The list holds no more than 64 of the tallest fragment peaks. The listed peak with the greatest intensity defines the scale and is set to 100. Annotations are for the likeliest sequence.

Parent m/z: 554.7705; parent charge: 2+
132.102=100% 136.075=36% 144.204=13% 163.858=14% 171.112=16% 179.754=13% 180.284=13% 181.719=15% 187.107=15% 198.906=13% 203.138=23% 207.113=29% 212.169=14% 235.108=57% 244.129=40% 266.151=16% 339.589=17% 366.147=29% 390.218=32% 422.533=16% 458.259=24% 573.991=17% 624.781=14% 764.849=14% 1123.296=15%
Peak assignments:
132.102,y1
136.075,Y immonium
171.112,int(IG)
203.138,y2
207.113,a2
235.108,b2
366.147,b3
458.259,y5
ID: YAMIGDPTGAL (prob. 99%)
Formula: C49H77N11O16S
Calculated monoisotopic mass: 1107.5270 Da
Bond coverage: 5 of 10
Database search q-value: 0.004
Precursor neutral mass: 1107.526 Da
Stretches of unproven order: Y1-A2, I4-D6, P7-G9

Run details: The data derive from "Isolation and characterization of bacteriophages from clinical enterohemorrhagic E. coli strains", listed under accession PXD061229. Conditions of this sample: organism: Escherichia phage; strain: phi346; material: CsCl-purified phage particles; shiga toxin gene: stx2a present. The peptides result from digestion with trypsin. The instrument in this experiment was Orbitrap Fusion Lumos; ions were fragmented by HCD.